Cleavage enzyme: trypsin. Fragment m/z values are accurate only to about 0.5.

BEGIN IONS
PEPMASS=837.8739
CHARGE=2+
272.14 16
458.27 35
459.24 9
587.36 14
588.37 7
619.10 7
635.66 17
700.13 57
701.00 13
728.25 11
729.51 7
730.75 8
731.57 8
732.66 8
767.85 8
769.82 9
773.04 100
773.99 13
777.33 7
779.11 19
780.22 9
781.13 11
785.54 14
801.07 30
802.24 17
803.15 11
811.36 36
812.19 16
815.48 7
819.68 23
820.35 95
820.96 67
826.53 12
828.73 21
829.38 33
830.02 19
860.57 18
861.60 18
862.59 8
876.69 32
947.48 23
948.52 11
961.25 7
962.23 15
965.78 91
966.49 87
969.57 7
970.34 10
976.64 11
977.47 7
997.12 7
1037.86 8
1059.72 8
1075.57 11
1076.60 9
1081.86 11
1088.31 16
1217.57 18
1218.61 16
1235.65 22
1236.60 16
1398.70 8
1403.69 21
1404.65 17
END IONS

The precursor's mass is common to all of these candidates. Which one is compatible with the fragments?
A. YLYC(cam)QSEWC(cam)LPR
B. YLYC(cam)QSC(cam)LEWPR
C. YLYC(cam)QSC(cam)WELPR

B, namely YLYC(cam)QSC(cam)LEWPR.

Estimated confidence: 0.99
Fragment annotation: 700.13 -> y10++ | 458.27 -> y3+ | 947.48 -> y7+ | 1235.65 -> y9+ | 1403.69 -> b10+ | 828.73 -> parent-H2O++ | 860.57 -> y6+ | 1217.57 -> b9+ | 1404.65 -> b10+ M+1 | 272.14 -> y2+ | 1218.61 -> b9+ M+1 | 1088.31 -> b8+ | 1236.60 -> y9+ M+1 | 587.36 -> y4+ | 948.52 -> y7+ M+1 | 728.25 -> b5+ | 1075.57 -> y8+ | 1076.60 -> y8+ M+1 | 459.24 -> y3+ M+1 | 1398.70 -> y10+ | 588.37 -> y4+ M+1 | 815.48 -> b6+